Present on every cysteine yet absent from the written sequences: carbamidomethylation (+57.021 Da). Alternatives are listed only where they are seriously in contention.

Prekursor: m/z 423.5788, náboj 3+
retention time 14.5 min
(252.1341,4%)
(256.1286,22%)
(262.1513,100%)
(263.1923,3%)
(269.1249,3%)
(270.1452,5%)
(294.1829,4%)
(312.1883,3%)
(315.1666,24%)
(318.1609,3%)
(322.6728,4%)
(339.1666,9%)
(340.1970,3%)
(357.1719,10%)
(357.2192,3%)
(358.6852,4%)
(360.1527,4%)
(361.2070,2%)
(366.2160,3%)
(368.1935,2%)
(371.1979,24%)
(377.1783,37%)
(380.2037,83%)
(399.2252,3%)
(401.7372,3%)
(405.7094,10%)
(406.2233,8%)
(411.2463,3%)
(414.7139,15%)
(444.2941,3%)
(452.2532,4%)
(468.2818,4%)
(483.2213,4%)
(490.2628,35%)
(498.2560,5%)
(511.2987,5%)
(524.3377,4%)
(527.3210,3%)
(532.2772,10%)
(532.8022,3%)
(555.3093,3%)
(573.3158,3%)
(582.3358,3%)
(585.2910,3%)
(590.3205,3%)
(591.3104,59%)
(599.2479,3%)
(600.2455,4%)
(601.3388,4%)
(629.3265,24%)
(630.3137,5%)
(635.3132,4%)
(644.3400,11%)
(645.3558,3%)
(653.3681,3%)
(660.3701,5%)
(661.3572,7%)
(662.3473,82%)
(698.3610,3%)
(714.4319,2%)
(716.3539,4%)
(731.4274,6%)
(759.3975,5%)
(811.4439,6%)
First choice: LKPTLSPGNVDK
Posterior probability: 0.90
Other candidates: none
Calculated mass: 1267.7136 Da
Cleavages seen: 4 of 11
Protein match: Putative NADH dehydrogenase/NAD(P)H nitroreductase MXAN_7067 (MXAN_7067, Q1CWP3)
Taxon: Myxococcus xanthus
Measured neutral mass: 1267.715 Da
Peak identities: b6-NH3++ = 312.1883 | y6++ = 315.1666 | y7++ = 358.6852 | y3+ = 361.2070 | y8-H2O++ = 406.2233 | y5+ = 532.2772 | y6+ = 629.3265 | y7+ = 716.3539 | y8-H2O+ = 811.4439

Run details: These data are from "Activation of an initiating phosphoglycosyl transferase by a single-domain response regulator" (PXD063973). Organism(s): Myxococcus xanthus DK 1622. Protease: trypsin. Instrument: Orbitrap Exploris 480; fragmentation: HCD.